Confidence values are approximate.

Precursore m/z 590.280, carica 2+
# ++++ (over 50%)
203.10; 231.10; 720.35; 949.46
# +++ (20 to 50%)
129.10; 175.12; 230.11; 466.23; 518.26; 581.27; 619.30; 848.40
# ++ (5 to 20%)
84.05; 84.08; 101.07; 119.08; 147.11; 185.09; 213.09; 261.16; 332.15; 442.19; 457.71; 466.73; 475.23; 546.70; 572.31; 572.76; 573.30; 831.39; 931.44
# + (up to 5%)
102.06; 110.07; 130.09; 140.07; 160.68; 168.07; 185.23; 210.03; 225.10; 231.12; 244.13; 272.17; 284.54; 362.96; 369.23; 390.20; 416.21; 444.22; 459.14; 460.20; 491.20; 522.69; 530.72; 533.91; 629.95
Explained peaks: y1 = 147.11; y2 = 261.16; y3 = 390.20; y5 = 518.26; y6 = 619.30; y7 = 720.35; y8 = 848.40; y9 = 949.46; y9^2+ = 475.23; b2 = 231.10; b3 = 332.15; b4 = 460.20; y1-H2O = 129.10; y1-NH3 = 130.09; y2-NH3 = 244.13; y8-NH3 = 831.39; y9-H2O = 931.44; y9-H2O^2+ = 466.23; y9-NH3^2+ = 466.73; b2-H2O = 213.09; b4-H2O = 442.19; a2 = 203.10; parent-H2O^2+ = 581.27; int. TQ = 230.11; immonium E-H2O = 84.05; immonium K-NH3 = 84.08; immonium Q = 101.07; immonium E = 102.06
What it could be:
1) TETQTTGAENK, 0.99
Modifications: none
Molecular formula: C46H78N14O22
Stretches of unproven order: T1-E2, G7-A8

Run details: Sample from Homo sapiens. Conditions of this sample: material: glioblastoma cell line cells. The spectra were recorded with HCD fragmentation.